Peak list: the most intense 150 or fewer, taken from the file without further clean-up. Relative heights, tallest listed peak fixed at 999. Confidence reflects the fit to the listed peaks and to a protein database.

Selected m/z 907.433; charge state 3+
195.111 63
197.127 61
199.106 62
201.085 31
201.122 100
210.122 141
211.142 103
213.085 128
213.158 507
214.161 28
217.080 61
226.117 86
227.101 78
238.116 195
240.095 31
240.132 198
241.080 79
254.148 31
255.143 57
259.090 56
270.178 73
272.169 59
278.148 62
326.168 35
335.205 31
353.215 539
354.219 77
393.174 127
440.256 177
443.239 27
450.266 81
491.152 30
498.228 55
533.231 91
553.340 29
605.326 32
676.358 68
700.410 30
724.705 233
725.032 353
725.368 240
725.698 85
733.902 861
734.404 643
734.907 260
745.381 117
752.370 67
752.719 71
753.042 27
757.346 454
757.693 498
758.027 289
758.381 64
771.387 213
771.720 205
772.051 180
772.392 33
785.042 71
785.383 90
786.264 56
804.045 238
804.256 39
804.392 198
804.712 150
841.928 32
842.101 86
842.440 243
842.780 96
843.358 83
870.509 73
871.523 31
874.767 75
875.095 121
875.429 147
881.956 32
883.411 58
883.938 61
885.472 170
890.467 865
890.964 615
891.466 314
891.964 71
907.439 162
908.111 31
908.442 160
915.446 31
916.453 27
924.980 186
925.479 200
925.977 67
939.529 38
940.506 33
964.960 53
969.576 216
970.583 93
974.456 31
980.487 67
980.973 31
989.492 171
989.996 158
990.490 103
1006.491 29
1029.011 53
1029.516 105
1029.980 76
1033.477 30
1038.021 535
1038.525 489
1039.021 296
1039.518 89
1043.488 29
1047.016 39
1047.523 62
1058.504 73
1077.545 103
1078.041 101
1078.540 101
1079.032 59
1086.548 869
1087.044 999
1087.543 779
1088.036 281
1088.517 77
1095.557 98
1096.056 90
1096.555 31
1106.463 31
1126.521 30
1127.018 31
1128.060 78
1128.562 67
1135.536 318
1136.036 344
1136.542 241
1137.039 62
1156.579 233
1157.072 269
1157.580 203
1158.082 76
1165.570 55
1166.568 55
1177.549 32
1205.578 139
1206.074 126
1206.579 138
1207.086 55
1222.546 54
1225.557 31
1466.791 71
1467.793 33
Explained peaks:
ion	m/z
y2 +PR	272.169
y4 +PA	440.256
y5 +L	553.340
y6 +F	700.410
y8 +LG	870.509
y9 +V	969.576
y13	1466.791
y13 2+	733.902
y15 2+ +SE	841.928
y16 2+ +P	890.467
y20 2+	1135.536
b2 +LV	213.158
b3 +G	270.178
y2-NH3	255.143
y16-NH3 2+	881.956
y17-H3PO4 2+	924.980
y17-H2O 2+	964.960
y18-H3PO4 2+	989.492
y18-NH3 2+	1029.980
y19-H3PO4 2+	1038.021
y20-H3PO4 2+	1086.548
y20-H2O 2+	1126.521
y22-H3PO4 2+	1205.578
b4-H3PO4	353.215
b5-H3PO4	450.266
b7-H3PO4	676.358
b8-H3PO4	843.358
precursor-H3PO4 3+	874.767
int(PP)	195.111
int(PE-CO)	199.106
int(LP)	211.142
int(SE)	217.080
int(PE)	227.101
int(PPES[+79.9663])	491.152
int(PRED)	498.228
b2 M+1	214.161
b4-H3PO4 M+1	354.219
y13 2+ M+1	734.404
y13 2+ M+2	734.907
precursor-H3PO4 3+ M+1	875.095
precursor-H3PO4 3+ M+2	875.429
y16 2+ M+1	890.964
y16 2+ M+2	891.466
y16 2+ M+3	891.964
y17-H3PO4 2+ M+1	925.479
y17-H3PO4 2+ M+2	925.977
y9 M+1	970.583
y18-H3PO4 2+ M+1	989.996
y18-H3PO4 2+ M+2	990.490
y19-H3PO4 2+ M+1	1038.525
y19-H3PO4 2+ M+2	1039.021
y19-H3PO4 2+ M+3	1039.518
y20-H3PO4 2+ M+1	1087.044
y20-H3PO4 2+ M+2	1087.543
y20-H3PO4 2+ M+3	1088.036
y20-H2O 2+ M+1	1127.018
y20 2+ M+1	1136.036
y20 2+ M+2	1136.542
y20 2+ M+3	1137.039
y22-H3PO4 2+ M+1	1206.074
y22-H3PO4 2+ M+2	1206.579
y22-H3PO4 2+ M+3	1207.086
y13 M+1	1467.793
Leading candidate: LVGT[+79.9663]PPES[+79.9663]PSEPREDVLGFLPAPR
Conf.: 0.99
Modifications: phosphorylation on T4 and phosphorylation on S8 | Chemical formula: C115H184N30O42P2 | Explained intensity: 60% | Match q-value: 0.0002 | Order not fixed by the main ion series: L1-V2, P5-S8, S10-E11, P12-D15, L17-G18, P21-A22, P23-R24

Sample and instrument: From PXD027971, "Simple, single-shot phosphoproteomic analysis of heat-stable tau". Species listed for the study: Macaca mulatta and Rattus norvegicus. The study develops an antibody-free, single-shot LC-MS/MS method to profile phosphorylation across the whole heat-stable tau protein, first in young versus aged rat frontal cortex and then in rhesus macaque prefrontal cortex. Macaques of different ages, young (<18 years) and aged (>18 years), including an aged animal with known low tau phosphorylation, were analysed. Each sample was run as total lysate and after TiO2 phosphopeptide enrichment, using either DTT or TCEP reduction. The sample: material: dorsolateral prefrontal cortex; time: 25.3 years of age; age group: aged; extract: heat-stable fraction, TiO2 phosphopeptide enrichment. The proteins were cleaved with trypsin. Spectra from Q Exactive.